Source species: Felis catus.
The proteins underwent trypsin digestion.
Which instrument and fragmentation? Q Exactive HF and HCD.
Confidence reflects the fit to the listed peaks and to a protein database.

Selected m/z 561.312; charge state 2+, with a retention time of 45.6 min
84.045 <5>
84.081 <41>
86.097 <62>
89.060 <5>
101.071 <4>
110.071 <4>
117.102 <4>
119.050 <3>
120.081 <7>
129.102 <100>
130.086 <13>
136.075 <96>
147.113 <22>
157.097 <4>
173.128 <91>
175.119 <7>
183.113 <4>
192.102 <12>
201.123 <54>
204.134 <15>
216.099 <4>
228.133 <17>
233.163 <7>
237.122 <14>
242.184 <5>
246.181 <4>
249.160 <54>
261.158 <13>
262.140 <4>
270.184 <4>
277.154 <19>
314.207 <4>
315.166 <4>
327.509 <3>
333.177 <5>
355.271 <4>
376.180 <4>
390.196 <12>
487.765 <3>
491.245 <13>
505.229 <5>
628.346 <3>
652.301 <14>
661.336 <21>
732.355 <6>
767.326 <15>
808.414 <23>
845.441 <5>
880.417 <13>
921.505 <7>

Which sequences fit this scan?
- TVIFVATGEGK - 0.99

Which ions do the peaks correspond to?
ion	m/z
y1	147.11
y2	204.13
y3	333.18
y4	390.20
y5	491.25
y8	808.41
y9	921.51
b2	201.12
b3	314.21
y1-H2O	129.10
y1-NH3	130.09
y3-H2O	315.17
y5-H2O^2	237.12
b2-H2O	183.11
a2	173.13
internal IF-CO	233.16
internal IF	261.16
Imm-E-H2O	84.05
Imm-K-NH3	84.08
Imm-L/I	86.10
Imm-F	120.08

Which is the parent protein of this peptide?
6-phosphogluconolactonase (PGLS, A0ABI8AAT1), residues 199 to 209.

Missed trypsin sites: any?
Zero.

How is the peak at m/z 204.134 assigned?
m/z 204.134: y2, the last 2 residues (GK), charge 1+.